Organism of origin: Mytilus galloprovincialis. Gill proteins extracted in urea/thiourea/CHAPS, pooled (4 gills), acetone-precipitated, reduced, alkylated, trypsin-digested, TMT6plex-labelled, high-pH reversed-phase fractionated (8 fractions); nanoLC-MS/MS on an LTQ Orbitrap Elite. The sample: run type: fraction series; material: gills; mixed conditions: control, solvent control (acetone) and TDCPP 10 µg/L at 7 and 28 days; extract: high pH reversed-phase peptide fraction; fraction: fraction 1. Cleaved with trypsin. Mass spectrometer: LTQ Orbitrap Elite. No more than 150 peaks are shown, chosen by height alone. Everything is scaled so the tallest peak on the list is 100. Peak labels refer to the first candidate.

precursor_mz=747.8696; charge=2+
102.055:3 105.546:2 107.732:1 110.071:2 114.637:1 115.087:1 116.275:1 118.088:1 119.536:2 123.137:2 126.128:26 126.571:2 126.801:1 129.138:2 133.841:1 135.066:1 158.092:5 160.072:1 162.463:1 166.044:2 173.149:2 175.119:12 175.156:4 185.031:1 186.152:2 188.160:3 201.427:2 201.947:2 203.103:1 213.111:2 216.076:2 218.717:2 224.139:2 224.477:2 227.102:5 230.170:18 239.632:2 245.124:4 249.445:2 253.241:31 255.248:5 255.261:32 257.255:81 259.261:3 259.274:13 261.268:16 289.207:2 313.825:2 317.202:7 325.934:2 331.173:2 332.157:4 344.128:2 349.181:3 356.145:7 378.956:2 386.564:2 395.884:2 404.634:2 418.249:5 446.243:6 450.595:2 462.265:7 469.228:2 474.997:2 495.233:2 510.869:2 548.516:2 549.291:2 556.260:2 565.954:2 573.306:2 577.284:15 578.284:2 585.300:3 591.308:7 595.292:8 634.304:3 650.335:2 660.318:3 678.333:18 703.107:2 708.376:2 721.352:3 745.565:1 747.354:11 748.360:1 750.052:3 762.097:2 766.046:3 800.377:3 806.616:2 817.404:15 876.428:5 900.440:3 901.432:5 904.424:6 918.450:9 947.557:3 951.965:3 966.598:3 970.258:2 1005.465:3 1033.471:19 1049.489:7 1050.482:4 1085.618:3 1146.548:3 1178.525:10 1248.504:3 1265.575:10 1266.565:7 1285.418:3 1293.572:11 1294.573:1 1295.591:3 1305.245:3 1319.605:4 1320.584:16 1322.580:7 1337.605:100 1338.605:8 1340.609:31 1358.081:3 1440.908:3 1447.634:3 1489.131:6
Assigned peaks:
175.119: y(1)
349.181: y(3)
462.265: y(4)
591.308: y(5)
817.404: y(7)
918.450: y(8)
1049.489: y(9)
1178.525: y(10)
317.202: b(1)
446.243: b(2)
577.284: b(3)
678.333: b(4)
904.424: b(6)
1033.471: b(7)
1146.548: b(8)
158.092: y(1)-NH3
245.124: y(2)-NH3
331.173: y(3)-H2O
332.157: y(3)-NH3
800.377: y(7)-NH3
900.440: y(8)-H2O
901.432: y(8)-NH3
660.318: b(4)-H2O
289.207: a(1)
418.249: a(2)
549.291: a(3)
650.335: a(4)
876.428: a(6)
356.145: int. PEE
469.228: int. PEEL
556.260: int. PEELS
102.055: imm(E)
230.170: intact tag
126.128: tag reporter
129.138: tag reporter
578.284: b(3) isotope
First choice: (+229.16)-SEMTPEELSSR
Certainty: 0.99
Competing matches: none found
Modifications: a TMT 6/10/11-plex tag on the N-terminus; Mass error: +0.8 ppm; Share of listed intensity explained: 31%; Cleavages seen: 8 of 10; Protein match: Small nuclear ribonucleoprotein Sm D2 (AM593_03203, A0A3L5TV73); Residues: 29-39; Organism: Mytilus galloprovincialis; Measured neutral mass: 1493.725 Da; Order not fixed by the main ion series: P5-E6